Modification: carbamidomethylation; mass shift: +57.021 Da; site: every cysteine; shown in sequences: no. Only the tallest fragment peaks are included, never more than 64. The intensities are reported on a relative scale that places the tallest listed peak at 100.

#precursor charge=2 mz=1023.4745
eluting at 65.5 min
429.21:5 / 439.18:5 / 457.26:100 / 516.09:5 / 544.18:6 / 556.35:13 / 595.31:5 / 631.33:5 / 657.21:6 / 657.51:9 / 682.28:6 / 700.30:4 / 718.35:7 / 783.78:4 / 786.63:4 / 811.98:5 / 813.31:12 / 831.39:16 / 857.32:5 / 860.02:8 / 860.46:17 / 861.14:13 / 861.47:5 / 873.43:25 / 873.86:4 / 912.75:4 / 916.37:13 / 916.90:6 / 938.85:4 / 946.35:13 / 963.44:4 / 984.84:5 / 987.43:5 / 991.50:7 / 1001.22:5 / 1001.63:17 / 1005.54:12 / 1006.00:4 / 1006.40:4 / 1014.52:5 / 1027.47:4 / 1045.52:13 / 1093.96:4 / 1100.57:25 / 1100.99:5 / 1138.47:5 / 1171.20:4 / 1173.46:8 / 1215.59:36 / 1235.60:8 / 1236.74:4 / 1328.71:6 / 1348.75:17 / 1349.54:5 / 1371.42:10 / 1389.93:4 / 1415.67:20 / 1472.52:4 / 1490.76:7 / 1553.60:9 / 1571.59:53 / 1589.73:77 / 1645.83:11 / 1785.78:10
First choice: SPSEDDSIDVQSETVPVGGK (confidence 0.99)
Calculated monoisotopic mass: 2044.9437 Da | Precursor error: -4.5 ppm | Share of listed intensity explained: 68% | Bond coverage: 12 of 19 | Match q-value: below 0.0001 | Observed mass: 2044.934 Da | Residues the ladder does not order: S1-E4, S12-E13, P16-V17, G18-K20
Peak labels:
y5-H2O 439.18
y5 457.26
b5 516.09
y6 556.35
b6 631.33
y7 657.51
b7-H2O 700.30
b7 718.35
b8-H2O 813.31
b8 831.39
y9 873.43
b9 946.35
y10 1001.63
precursor-H2O++ 1014.52
b10-H2O 1027.47
b10 1045.52
y11 1100.57
b11 1173.46
y12 1215.59
y13 1328.71
b13-H2O 1371.42
y14 1415.67
b14-H2O 1472.52
b15-H2O 1571.59
b15 1589.73
y16 1645.83
b17 1785.78

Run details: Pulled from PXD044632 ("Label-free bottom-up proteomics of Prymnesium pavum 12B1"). The sample was taken from Prymnesium parvum. Recorded for this sample: strain: 12B1; material: lyophilized cell pellet; extract: tryptic peptides (urea/SDS lysate). Cleavage enzyme: trypsin. The spectra come from Orbitrap Fusion, and fragmentation was by CID. Fragments were measured at unit resolution, so match them within 0.5 m/z.